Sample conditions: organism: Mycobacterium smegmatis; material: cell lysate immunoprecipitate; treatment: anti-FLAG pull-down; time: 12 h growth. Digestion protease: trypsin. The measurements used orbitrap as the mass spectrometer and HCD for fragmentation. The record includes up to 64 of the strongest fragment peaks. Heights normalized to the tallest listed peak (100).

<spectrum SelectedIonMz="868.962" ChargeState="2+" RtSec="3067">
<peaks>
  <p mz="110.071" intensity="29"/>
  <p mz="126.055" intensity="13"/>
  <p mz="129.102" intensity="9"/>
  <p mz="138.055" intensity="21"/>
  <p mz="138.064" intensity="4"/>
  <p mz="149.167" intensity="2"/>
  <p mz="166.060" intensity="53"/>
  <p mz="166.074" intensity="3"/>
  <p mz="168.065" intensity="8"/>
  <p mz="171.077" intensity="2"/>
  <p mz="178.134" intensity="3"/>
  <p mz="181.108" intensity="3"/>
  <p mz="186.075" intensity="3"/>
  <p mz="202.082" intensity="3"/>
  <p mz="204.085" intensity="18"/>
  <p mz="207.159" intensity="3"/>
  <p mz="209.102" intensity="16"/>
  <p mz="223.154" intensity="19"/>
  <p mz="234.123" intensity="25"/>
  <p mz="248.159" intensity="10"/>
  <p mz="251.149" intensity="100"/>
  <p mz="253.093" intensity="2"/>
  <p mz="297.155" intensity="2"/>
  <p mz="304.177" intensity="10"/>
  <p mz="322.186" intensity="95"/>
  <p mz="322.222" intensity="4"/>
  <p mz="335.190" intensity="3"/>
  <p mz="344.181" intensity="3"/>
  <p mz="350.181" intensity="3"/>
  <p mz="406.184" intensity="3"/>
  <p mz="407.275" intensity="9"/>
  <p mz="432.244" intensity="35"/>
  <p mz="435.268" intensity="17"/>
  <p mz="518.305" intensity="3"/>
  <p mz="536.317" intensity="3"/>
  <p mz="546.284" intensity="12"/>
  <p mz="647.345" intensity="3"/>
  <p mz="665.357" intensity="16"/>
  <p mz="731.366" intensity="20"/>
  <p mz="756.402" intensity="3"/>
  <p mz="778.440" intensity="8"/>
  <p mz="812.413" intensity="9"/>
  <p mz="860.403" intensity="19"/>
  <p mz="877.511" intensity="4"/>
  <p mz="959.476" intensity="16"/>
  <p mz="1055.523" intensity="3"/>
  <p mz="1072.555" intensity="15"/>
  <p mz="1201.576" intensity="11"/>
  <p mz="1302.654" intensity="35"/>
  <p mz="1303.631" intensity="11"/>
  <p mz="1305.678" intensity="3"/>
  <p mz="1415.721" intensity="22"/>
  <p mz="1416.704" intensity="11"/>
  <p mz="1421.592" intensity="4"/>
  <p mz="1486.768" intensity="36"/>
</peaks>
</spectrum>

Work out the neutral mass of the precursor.
A neutral mass of 1735.909 Da follows from (m/z − 1.00728) × 2.

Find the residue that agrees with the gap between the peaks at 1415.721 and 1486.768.
Spacing 71.047 -> alanine (A), residue mass 71.037.

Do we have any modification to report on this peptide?
None.

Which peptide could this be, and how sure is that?
IHAITELVEGQNPSTK
Confidence in the match: 99%

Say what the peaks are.
y2 248.159
y3 335.190
y4 432.244
y5 546.284
y7 731.366
y8 860.403
y9 959.476
y10 1072.555
y12 1302.654
y13 1415.721
y14 1486.768
y15^2+ 812.413
b2 251.149
b3 322.186
b4 435.268
b5 536.317
b6 665.357
b7 778.440
b8 877.511
b12 1305.678
y1-H2O 129.102
y10-NH3 1055.523
b3-H2O 304.177
b5-H2O 518.305
b6-H2O 647.345
a2 223.154
a4 407.275
internal-HA-CO 181.108
internal-HA 209.102
internal-ITE 344.181
H immonium 110.071

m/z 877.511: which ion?
m/z 877.511 is b8: the first 8 residues (IHAITELV), charge 1+.

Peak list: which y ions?
y2, y3, y4, y5, y7, y8, y9, y10, y12, y13, y14 and y15.

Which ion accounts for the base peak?
mz=251.149; ion=b2; description=the first 2 residues (IH), charge 1+